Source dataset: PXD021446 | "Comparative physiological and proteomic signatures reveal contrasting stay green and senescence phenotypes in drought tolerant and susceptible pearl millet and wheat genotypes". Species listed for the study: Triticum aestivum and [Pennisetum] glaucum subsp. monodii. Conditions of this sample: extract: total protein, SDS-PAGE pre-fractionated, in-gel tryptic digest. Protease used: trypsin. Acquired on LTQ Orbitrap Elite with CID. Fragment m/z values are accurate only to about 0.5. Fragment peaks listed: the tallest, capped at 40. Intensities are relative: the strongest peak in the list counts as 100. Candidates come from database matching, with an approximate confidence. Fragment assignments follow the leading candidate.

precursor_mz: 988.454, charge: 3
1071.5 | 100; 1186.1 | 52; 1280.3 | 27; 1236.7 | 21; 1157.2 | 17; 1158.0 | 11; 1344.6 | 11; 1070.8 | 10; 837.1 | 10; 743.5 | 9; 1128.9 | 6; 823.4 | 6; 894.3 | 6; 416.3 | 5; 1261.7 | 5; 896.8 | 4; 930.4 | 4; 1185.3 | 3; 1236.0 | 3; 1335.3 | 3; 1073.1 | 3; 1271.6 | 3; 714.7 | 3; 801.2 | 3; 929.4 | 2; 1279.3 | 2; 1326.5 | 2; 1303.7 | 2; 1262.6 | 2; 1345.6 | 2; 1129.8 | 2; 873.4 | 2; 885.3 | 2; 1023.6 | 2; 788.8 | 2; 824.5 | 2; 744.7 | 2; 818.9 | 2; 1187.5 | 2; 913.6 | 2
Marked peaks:
| m/z | ion |
|---|---|
| 1157.2 | y22^2+ |
| 1070.8 | y20^2+ |
| 743.5 | y13^2+ |
| 823.4 | b8 |
| 894.3 | y16^2+ |
| 416.3 | y3 |
| 1236.0 | y24^2+ |
| 801.2 | y14^2+ |
| 929.4 | y17^2+ |
| 824.5 | b8 M+1 |
| 913.6 | y7 |
Call: YLESTGGDPDAADADAEGEADRLLDQIR 90%
Monoisotopic mass: 2962.3428 Da
Matched intensity: 18%
Cleavages seen: 9 of 27
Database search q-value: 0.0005
Measured neutral mass: 2962.340 Da